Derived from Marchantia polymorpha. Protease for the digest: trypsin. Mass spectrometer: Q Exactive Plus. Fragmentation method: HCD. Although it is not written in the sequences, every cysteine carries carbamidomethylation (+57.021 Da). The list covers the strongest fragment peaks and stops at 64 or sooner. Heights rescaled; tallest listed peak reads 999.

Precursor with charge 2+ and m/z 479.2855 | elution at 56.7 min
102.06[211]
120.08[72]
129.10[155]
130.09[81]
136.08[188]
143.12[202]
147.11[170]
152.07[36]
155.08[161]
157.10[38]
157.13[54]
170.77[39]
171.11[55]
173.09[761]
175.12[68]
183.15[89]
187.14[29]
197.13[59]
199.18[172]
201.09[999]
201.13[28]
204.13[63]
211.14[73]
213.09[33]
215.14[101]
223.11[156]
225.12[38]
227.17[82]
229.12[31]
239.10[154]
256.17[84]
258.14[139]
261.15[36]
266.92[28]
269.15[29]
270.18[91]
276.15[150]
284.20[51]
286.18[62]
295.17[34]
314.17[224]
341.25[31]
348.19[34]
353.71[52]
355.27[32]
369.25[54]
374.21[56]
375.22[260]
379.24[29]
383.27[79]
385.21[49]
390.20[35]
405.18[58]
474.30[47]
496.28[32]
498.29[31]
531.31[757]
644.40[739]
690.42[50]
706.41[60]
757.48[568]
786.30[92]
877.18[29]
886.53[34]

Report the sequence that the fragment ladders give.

A precursor at m/z 479.2855 with charge 2+ means a neutral mass of 956.556 Da.

y series, read from the C-terminus, beginning at water plus a proton (19.018):
y1 147.11: +128.09 = K
y2 276.15: +129.04 = E
y3 375.22: +99.07 = V
y4 474.30: +99.08 = V
y5 531.31: +57.01 = G
y6 644.40: +113.09 = L/I
y7 757.48: +113.08 = L/I
y8 886.53: +129.05 = E
From: last y ion; to: whole peptide (MH+); difference: 71.03 = A

Beginning at a proton (1.007), read the b ions from the N-terminus:
b2 201.09: +200.08 = tentatively A + E, order unknown
b3 314.17: +113.08 = L/I

AEILGVVEK, calculated mass 956.554 Da, is the peptide that was matched. The ladders do not distinguish L from I.

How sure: 99%
What each peak is: 201.09 b2; 173.09 a2; 531.31 y5; 644.40 y6; 757.48 y7; 375.22 y3; 314.17 b3; 102.06 imm E; 143.12 int. LG-CO; 199.18 int. IL-CO; 147.11 y1; 129.10 y1-H2O; 276.15 y2; 258.14 y2-H2O; 270.18 int. LGV; 256.17 int. GVV; 227.17 int. IL; 130.09 y1-NH3; 383.27 int. ILGV; 286.18 a3; 171.11 int. LG; 369.25 int. LGVV; 284.20 int. ILG; 385.21 int. GVVE; 474.30 y4; 157.10 int. GV; 886.53 y8; 229.12 int. VE; 379.24 y7++; 201.13 int. VE-CO